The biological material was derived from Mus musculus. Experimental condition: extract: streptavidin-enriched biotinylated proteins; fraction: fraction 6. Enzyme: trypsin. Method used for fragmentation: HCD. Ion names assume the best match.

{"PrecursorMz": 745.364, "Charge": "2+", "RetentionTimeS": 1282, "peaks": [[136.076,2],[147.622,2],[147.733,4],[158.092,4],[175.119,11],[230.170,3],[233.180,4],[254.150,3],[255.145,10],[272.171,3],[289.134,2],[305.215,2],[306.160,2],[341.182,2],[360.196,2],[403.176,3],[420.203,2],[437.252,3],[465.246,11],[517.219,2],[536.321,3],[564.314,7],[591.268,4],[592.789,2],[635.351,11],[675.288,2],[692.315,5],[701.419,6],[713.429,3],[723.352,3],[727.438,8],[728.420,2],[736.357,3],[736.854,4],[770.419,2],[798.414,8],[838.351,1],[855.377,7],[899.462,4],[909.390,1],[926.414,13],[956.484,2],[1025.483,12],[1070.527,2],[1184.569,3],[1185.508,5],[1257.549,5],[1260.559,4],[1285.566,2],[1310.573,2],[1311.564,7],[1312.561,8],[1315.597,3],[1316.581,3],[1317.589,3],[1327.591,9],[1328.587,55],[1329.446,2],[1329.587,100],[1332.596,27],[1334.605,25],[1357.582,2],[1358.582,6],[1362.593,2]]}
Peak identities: [(175.119, "y1 +R"), (306.160, "y2 +M"), (420.203, "y3 +N"), (591.268, "y5 +GN"), (692.315, "y6 +T"), (855.377, "y7 +Y"), (926.414, "y8 +A"), (1025.483, "y9 +V"), (465.246, "b1 +[+304.2071]-C[+57.0215]"), (564.314, "b2 +V"), (635.351, "b3 +A"), (798.414, "b4 +Y"), (899.462, "b5 +T"), (956.484, "b6 +G"), (1070.527, "b7 +N"), (1184.569, "b8 +N"), (158.092, "y1-NH3"), (289.134, "y2-NH3"), (403.176, "y3-NH3"), (517.219, "y4-NH3"), (675.288, "y6-NH3"), (838.351, "y7-NH3"), (909.390, "y8-NH3"), (437.252, "a1"), (536.321, "a2"), (770.419, "a4"), (736.357, "precursor-H2O^2"), (736.854, "precursor-NH3^2"), (136.076, "Y immonium"), (305.215, "cleaved tag")]
Putative peptide: [+304.2071]-C[+57.0215]VAYTGNNMR - 99%
Modified residues: a TMTpro tag on the N-terminus and carbamidomethylation on C1; Elemental formula: C55[13C]7H101N17[15N]2O19S2; Calculated mass: 1488.7138 Da; Matched intensity: 30%; Cleavages seen: 9 of 9; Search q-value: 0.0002; Protein match: Kinesin-like protein KIF3A (Kif3a, P28741); Protein positions: 623-632; Measured neutral mass: 1488.713 Da